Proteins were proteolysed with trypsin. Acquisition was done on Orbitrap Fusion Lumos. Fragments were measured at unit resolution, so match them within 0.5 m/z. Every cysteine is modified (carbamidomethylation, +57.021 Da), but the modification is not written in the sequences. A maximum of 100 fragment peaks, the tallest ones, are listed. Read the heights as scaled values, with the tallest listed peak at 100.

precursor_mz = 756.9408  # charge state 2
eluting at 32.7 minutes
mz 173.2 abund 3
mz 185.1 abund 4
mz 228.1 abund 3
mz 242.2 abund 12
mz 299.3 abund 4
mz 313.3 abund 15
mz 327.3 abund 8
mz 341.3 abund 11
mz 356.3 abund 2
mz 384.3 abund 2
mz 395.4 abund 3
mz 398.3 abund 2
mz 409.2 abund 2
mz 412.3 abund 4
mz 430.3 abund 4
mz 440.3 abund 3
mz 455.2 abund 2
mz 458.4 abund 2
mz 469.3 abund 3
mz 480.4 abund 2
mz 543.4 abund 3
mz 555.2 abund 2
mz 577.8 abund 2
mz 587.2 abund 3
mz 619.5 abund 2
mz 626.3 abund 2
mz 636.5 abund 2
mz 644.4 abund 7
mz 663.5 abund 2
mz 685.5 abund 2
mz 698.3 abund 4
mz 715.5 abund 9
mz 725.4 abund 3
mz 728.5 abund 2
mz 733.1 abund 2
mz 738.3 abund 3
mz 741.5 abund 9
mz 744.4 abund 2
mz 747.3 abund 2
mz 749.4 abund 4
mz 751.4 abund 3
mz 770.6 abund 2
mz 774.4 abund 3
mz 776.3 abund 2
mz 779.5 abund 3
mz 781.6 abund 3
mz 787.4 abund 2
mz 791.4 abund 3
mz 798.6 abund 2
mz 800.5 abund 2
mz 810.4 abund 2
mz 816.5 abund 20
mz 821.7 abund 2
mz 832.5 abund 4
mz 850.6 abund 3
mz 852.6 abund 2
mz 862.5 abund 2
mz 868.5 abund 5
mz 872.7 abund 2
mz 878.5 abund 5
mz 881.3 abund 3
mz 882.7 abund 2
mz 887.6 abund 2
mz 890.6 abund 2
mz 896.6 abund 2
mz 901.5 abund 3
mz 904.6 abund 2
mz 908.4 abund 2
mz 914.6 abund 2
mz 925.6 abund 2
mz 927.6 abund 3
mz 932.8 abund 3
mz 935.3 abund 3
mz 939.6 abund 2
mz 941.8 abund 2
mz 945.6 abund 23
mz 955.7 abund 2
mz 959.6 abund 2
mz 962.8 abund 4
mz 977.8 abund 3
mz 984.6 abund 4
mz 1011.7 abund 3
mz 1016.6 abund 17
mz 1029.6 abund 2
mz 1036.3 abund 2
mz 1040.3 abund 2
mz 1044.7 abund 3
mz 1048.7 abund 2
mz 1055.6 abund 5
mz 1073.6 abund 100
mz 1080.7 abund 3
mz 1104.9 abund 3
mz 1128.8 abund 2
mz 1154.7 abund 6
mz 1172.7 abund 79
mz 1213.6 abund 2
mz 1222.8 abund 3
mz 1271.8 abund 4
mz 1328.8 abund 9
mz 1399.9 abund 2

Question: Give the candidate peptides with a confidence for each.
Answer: IAGVVGAETATIGVVR (confident)

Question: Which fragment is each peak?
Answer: 430.3: y4, 543.4: y5 +I, 644.4: y6 +T, 715.5: y7 +A, 816.5: y8 +T, 945.6: y9 +E, 1016.6: y10 +A, 1073.6: y11 +G, 1172.7: y12 +V, 1271.8: y13 +V, 636.5: y13^2+, 1328.8: y14 +G, 1399.9: y15 +A, 185.1: b2 +IA, 242.2: b3 +G, 341.3: b4 +V, 440.3: b5 +V, 356.3: y3-NH3, 626.3: y6-H2O, 927.6: y9-H2O, 1154.7: y12-H2O, 313.3: a4, 469.3: a6

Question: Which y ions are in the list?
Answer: y4, y5, y6, y7, y8, y9, y10, y11, y12, y13, y14 and y15.

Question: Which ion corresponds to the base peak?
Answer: At m/z 1073.6: y11, corresponding to the last 11 residues (GAETATIGVVR), charge 1+.

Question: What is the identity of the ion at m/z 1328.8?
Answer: The ion y14 accounts for m/z 1328.8: the last 14 residues (GVVGAETATIGVVR), charge 1+.

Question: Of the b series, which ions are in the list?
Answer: b2, b3, b4 and b5.